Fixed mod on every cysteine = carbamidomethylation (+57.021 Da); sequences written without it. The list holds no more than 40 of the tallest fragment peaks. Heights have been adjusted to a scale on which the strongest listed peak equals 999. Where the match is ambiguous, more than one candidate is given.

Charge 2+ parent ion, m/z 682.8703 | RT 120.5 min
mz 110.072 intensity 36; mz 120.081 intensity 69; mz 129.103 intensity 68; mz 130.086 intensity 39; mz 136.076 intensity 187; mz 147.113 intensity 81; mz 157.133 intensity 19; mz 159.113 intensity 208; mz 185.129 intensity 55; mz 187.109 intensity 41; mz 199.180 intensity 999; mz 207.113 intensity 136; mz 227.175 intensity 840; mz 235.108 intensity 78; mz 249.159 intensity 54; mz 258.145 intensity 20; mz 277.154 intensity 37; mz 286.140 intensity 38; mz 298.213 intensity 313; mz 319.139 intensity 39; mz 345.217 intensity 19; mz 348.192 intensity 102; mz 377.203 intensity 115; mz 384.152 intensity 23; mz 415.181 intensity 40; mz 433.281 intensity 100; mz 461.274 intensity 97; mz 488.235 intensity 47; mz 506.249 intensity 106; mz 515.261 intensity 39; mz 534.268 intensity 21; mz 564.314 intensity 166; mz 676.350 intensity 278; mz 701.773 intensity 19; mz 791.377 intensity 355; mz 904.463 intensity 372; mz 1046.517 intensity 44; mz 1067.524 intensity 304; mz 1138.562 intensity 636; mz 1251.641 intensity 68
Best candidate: ILAYIDGLETEK (99%)
Modifications: none; Molecular formula: C62H101N13O21; Calculated monoisotopic mass: 1363.7235 Da; Intensity explained: 89%; Bond coverage: 9 of 11; Source protein: N-terminal kinase-like protein (SCYL1, Q96KG9); Protein's organism: Homo sapiens; Measured neutral mass: 1363.726 Da; Order not shown by the fragments: G7-L8, T10-E11
Fragment matches:
mz 110.072 intensity 36 <unassigned>; mz 120.081 intensity 69 <unassigned>; mz 129.103 intensity 68 <y1-H2O>; mz 130.086 intensity 39 <y1-NH3>; mz 136.076 intensity 187 <imm Y>; mz 147.113 intensity 81 <y1>; mz 157.133 intensity 19 <internal LA-CO>; mz 159.113 intensity 208 <unassigned>; mz 185.129 intensity 55 <internal LA>; mz 187.109 intensity 41 <unassigned>; mz 199.180 intensity 999 <a2>; mz 207.113 intensity 136 <internal AY-CO>; mz 227.175 intensity 840 <b2>; mz 235.108 intensity 78 <internal AY>; mz 249.159 intensity 54 <internal YI-CO>; mz 258.145 intensity 20 <y2-H2O>; mz 277.154 intensity 37 <internal YI>; mz 286.140 intensity 38 <internal IDG>; mz 298.213 intensity 313 <b3>; mz 319.139 intensity 39 <unassigned>; mz 345.217 intensity 19 <unassigned>; mz 348.192 intensity 102 <internal LAY>; mz 377.203 intensity 115 <y3>; mz 384.152 intensity 23 <unassigned>; mz 415.181 intensity 40 <internal DGLE>; mz 433.281 intensity 100 <a4>; mz 461.274 intensity 97 <b4>; mz 488.235 intensity 47 <y4-H2O>; mz 506.249 intensity 106 <y4>; mz 515.261 intensity 39 <unassigned>; mz 534.268 intensity 21 <y9 2+>; mz 564.314 intensity 166 <unassigned>; mz 676.350 intensity 278 <y6>; mz 701.773 intensity 19 <unassigned>; mz 791.377 intensity 355 <y7>; mz 904.463 intensity 372 <y8>; mz 1046.517 intensity 44 <unassigned>; mz 1067.524 intensity 304 <y9>; mz 1138.562 intensity 636 <y10>; mz 1251.641 intensity 68 <y11>

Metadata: Sample species: Homo sapiens. Experimental condition: material: peripheral blood mononuclear cell nuclear extract; treatment: none (nuclear proteome); extract: nuclear extract, FASP digest; method: label-free, SAX fractionation; fraction: SAX pH 4. Precursors were fragmented using HCD.